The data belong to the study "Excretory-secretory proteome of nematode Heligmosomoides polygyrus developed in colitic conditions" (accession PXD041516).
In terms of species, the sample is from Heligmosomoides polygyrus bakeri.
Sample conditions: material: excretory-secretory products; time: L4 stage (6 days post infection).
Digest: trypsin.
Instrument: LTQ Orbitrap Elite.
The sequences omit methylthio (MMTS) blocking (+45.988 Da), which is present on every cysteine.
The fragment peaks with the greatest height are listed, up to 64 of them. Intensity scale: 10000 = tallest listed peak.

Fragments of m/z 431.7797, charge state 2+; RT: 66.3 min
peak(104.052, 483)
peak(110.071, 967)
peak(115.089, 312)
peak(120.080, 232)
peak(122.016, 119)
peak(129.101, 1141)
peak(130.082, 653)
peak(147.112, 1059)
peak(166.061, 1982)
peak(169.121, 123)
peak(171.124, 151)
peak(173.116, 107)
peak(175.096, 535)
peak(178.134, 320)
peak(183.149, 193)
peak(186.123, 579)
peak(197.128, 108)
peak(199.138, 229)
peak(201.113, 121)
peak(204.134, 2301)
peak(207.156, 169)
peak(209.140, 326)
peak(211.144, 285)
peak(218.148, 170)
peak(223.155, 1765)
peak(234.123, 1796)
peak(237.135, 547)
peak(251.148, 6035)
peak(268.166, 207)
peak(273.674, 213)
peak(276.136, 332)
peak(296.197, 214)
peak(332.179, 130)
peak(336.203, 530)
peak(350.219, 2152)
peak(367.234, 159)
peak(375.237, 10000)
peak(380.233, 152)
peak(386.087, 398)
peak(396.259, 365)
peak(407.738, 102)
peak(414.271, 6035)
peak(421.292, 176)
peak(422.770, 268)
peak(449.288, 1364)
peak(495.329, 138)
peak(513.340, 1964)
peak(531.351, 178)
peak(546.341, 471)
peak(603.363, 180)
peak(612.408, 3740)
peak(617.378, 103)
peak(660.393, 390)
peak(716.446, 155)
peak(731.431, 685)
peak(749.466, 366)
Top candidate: LHVVPLGK
Estimated confidence: low, 50%
Alternative assignments: LHVVPIGK (low, 50%)
Measured neutral mass: 861.545 Da
Ion assignments for the leading candidate: 375.24 = y7 2+, 251.15 = b2, 414.27 = y4, 612.41 = y6, 204.13 = y2, 350.22 = b3, 513.34 = y5, 223.16 = a2, 449.29 = b4, 129.10 = y1-H2O, 147.11 = y1, 110.07 = H immonium, 186.12 = y2-H2O, 237.14 = HV internal, 336.20 = HVV internal, 546.34 = b5, 749.47 = y7, 396.26 = y4-H2O, 209.14 = HV-CO internal, 211.14 = PL internal, 422.77 = parent-H2O 2+, 296.20 = VVP internal, 273.67 = b5 2+, 268.17 = PLG internal, 183.15 = PL-CO internal, 421.29 = a4, 367.23 = VPLG internal, 716.45 = b7, 197.13 = VP internal